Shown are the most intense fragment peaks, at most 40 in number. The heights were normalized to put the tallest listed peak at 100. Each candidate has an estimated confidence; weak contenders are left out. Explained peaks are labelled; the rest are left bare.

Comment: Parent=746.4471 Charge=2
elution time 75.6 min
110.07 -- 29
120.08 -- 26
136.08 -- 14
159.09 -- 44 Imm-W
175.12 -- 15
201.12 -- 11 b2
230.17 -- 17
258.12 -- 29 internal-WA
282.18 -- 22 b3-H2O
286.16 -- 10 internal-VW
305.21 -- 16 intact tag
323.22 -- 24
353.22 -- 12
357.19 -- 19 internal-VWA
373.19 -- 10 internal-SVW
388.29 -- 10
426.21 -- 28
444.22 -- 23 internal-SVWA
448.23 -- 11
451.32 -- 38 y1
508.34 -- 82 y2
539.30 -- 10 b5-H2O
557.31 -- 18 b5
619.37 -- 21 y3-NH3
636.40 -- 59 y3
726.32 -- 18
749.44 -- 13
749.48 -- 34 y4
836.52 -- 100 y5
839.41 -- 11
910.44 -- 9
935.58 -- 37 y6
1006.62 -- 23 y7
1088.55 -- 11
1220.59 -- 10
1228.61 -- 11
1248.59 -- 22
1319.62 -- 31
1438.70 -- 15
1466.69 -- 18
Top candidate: LSVWAVSLQGK[+304.2071]
Assignment confidence: confident, 99%
Mods: a TMTpro tag on K11
Elemental formula: C63[13C]7H115N15[15N]2O18
Bonds covered: 8 of 10
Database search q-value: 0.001
Taxon: Rattus norvegicus
Neutral mass: 1490.880 Da
Residues the ladder does not order: L1-S2, V3-W4

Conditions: The sample material stems from Rattus norvegicus. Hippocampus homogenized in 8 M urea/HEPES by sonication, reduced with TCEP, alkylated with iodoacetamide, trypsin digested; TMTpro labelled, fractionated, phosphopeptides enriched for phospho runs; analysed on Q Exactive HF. Experimental condition: material: hippocampus; time: young adult (8 weeks old at start); tmt mix: ethanol gavage and water gavage rats; fraction: 14. Protein cleavage by trypsin. The peptides were measured on Q Exactive HF.